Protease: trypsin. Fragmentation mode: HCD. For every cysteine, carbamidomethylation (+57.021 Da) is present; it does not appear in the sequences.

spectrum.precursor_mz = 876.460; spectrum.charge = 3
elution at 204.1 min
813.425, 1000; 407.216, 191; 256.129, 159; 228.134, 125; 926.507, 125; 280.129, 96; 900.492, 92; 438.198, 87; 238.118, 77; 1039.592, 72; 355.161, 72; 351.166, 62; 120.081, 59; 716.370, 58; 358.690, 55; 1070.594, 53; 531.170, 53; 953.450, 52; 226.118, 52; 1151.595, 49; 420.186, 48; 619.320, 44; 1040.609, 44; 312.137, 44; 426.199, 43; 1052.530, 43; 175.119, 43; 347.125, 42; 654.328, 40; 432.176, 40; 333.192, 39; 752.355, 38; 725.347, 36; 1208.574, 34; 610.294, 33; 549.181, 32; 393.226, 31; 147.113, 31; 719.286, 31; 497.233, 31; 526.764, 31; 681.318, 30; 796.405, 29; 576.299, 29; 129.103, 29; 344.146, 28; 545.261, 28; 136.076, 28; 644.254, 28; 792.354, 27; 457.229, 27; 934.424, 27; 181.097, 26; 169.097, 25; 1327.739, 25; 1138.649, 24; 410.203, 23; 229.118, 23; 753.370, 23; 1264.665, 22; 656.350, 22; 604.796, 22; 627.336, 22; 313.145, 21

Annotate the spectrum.
175.12 -> y(1) | 393.23 -> y(3) | 619.32 -> y(5) | 716.37 -> y(6) | 358.69 -> y(6)²⁺ | 813.43 -> y(7) | 407.22 -> y(7)²⁺ | 926.51 -> y(8) | 1039.59 -> y(9) | 280.13 -> b(3) | 351.17 -> b(4) | 438.20 -> b(5) | 792.35 -> b(8) | 934.42 -> b(10) | 796.41 -> y(7)-NH3 | 420.19 -> b(5)-H2O | 410.20 -> a(5) | 169.10 -> int. AP | 226.12 -> int. PQ | 229.12 -> int. LD | 238.12 -> int. PAS-H2O | 256.13 -> int. PAS | 344.15 -> int. DLD | 355.16 -> int. PQE | 426.20 -> int. PQEA | 457.23 -> int. LDLD | 497.23 -> int. PQEAA | 120.08 -> imm(F)

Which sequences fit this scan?
- [Gln->pyro-Glu]-QAPASPQEAALDLDVVLIPPPEAFR, probability 0.99